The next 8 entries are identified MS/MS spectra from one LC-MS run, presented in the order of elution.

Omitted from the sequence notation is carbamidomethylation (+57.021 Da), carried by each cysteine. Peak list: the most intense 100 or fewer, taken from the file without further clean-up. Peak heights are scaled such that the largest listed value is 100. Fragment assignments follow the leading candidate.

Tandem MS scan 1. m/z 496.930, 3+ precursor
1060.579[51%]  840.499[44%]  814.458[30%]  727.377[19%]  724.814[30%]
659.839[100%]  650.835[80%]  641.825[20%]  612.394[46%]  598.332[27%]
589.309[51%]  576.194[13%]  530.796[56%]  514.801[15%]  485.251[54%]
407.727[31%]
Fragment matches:
- y7, 840.499
- y9 +GY, 1060.579
- y9^2+, 530.796
- y11^2+ +EE, 659.839
- y11-H2O^2+, 650.835
Candidate sequences: {"AVEEGYDISKLHK": "strong"}

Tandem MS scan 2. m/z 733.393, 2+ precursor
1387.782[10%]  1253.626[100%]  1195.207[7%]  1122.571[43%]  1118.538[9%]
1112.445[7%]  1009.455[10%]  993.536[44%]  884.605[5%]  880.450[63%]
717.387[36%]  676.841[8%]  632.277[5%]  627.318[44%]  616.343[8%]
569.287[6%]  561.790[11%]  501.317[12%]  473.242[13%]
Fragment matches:
- y4, 501.317
- y5 +D, 616.343
- y6 +T, 717.387
- y7 +Y, 880.450
- y8 +L, 993.536
- y9 +E, 1122.571
- y9^2+, 561.790
- y10 +M, 1253.626
- y10^2+, 627.318
- y11^2+ +V, 676.841
- b4, 473.242
Candidate sequences: {"IVMELYTDKTPR": "very strong"}

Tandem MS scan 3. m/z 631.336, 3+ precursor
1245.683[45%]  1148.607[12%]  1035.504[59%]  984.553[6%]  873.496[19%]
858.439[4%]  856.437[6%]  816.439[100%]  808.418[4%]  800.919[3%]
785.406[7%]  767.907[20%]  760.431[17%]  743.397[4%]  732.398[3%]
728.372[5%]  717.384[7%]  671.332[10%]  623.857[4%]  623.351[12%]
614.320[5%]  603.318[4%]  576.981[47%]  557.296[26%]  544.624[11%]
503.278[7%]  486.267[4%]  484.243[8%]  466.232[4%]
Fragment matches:
- y4, 503.278
- y6 +EK, 760.431
- y7 +I, 873.496
- y9 +FQ, 1148.607
- y10 +P, 1245.683
- y10^2+, 623.351
- y12^2+ +TS, 717.384
- y13^2+ +T, 767.907
- y14^2+ +P, 816.439
- y14^3+, 544.624
- y6-NH3, 743.397
- y8-NH3, 984.553
- y15-NH3^2+, 856.437
- PPTTS internal, 484.243
- PFQI internal, 486.267
- y10^2+ 13C, 623.857
Candidate sequences: {"YPPTTSPFQIEKDIQK": "strong"}

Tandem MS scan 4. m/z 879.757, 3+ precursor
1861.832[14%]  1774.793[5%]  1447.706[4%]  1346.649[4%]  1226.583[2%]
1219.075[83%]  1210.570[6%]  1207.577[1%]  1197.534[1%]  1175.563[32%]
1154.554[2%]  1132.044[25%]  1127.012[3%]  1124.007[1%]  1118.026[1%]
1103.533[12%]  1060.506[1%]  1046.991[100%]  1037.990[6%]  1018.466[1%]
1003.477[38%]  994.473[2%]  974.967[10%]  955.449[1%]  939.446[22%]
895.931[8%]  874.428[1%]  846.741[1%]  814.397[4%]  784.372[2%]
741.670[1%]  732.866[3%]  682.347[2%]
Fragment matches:
- y13^2+, 682.347
- y14^2+ +T, 732.866
- y15^2+ +Y, 814.397
- y16^2+ +Y, 895.931
- y17^2+ +S, 939.446
- y18^2+ +A, 974.967
- y19^2+ +G, 1003.477
- y20^2+ +S, 1046.991
- y21^2+ +I, 1103.533
- y22^2+ +G, 1132.044
- y23^2+ +S, 1175.563
- y24^2+ +S, 1219.075
- y7-NH3, 784.372
- y13-NH3, 1346.649
- y14-NH3, 1447.706
- y19-H2O^2+, 994.473
- y20-H2O^2+, 1037.990
- y24-NH3^2+, 1210.570
Candidate sequences: {"TVSSGISGASYYTGTFSAVNRSPDGR": "strong"}

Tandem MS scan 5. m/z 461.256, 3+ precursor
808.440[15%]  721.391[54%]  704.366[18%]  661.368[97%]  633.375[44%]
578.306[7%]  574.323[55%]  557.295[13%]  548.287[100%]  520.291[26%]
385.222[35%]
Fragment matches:
- y5, 574.323
- y6 +F, 721.391
- b3 +IRD, 385.222
- b4 +Y, 548.287
- b5 +L, 661.368
- b6 +F, 808.440
- y5-NH3, 557.295
- y6-NH3, 704.366
- a4, 520.291
- a5, 633.375
Candidate sequences: {"IRDYLFNELAK": "strong"}

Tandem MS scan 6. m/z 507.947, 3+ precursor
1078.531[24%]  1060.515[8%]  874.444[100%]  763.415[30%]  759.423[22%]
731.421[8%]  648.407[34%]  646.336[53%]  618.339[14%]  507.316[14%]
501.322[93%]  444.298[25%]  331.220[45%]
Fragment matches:
- y4, 444.298
- y5 +G, 501.322
- y7 +DF, 763.415
- b6, 646.336
- b7 +L, 759.423
- b8 +D, 874.444
- b10 +FG, 1078.531
- b10-H2O, 1060.515
- a6, 618.339
- a7, 731.421
Candidate sequences: {"DGRIGFLDFGIVGR": "strong"}

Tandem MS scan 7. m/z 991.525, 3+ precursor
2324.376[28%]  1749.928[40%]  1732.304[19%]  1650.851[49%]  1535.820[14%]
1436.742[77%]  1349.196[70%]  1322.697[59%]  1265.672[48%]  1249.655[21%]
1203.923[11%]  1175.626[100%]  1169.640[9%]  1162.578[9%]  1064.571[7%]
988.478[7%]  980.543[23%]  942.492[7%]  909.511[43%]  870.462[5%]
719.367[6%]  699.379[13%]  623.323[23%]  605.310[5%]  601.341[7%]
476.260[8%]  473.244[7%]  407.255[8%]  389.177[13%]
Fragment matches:
- y5, 699.379
- y7 +PI, 909.511
- y11, 1265.672
- y13 +NG, 1436.742
- y14 +V, 1535.820
- y16 +VD, 1749.928
- y21^2+, 1175.626
- y24^2+ +AEF, 1349.196
- b4, 476.260
- b5 +F, 623.323
- b8 +PIF, 980.543
- b11 +DKV, 1322.697
- b12^2+ +D, 719.367
- b14 +VN, 1650.851
- y9-NH3, 1064.571
- b5-H2O, 605.310
- b18-NH3^2+, 988.478
- PIFD internal, 473.244
- PIFDK internal, 601.341
Candidate sequences: {"FKAEFPIFDKVDVNGPSTAPIYEFLK": "strong"}

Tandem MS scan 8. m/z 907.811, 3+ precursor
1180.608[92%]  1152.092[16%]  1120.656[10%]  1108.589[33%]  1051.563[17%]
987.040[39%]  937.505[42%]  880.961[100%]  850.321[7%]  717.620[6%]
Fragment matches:
- y17^2+, 880.961
- y18^2+ +I, 937.505
- y19^2+ +V, 987.040
- y20^2+ +E, 1051.563
- y21^2+ +N, 1108.589
- y22^2+ +S, 1152.092
- y23^2+ +G, 1180.608
Candidate sequences: {"FTLGSNEVIPAFEEAVSGMALGGIRR": "strong"}

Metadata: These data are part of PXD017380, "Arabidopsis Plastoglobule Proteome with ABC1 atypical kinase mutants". Species: Arabidopsis thaliana. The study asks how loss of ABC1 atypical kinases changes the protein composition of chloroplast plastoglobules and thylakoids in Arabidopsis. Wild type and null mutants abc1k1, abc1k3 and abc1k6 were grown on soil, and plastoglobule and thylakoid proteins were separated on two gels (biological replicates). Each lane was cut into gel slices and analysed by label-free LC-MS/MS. The enzyme used for digestion was trypsin. Instrument = Q Exactive.